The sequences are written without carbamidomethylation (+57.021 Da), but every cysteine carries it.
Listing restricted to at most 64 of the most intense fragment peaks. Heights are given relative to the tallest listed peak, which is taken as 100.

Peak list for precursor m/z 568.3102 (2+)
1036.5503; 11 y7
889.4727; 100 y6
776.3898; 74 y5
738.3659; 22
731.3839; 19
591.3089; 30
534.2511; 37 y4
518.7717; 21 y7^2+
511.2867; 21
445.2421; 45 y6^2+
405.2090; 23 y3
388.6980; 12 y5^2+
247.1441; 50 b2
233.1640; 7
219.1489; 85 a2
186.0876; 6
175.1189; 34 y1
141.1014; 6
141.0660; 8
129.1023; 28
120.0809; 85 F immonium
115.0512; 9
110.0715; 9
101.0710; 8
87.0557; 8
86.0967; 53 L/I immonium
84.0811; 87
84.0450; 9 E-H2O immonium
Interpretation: VFLK(gg)ETER
Match confidence: 99%
Competing matches: -
Modifications: a diglycine remnant of ubiquitin on K4
Theoretical neutral mass: 1134.6033 Da
Error: +2.2 ppm
Intensity explained: 71%
Backbone bonds with an ion: 6 of 7
From protein: Unconventional myosin-IXb (Myo9b, Q9QY06)
Location: 938-945
Order not shown by the fragments: T6-E7

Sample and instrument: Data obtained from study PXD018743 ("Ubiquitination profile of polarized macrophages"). Material from Mus musculus was analysed. Urea lysis, DTT reduction, iodoacetamide alkylation, trypsin digestion, C18 desalting, K-ε-GG antibody enrichment (PTMScan); nanoLC on 30 cm C18 column, Q Exactive Plus data-dependent top 10, positive mode. Conditions of this sample: material: macrophages; treatment: vehicle (PBS); extract: K-ε-GG ubiquitin remnant peptide enrichment. The digest was prepared with trypsin. Precursors were fragmented using HCD.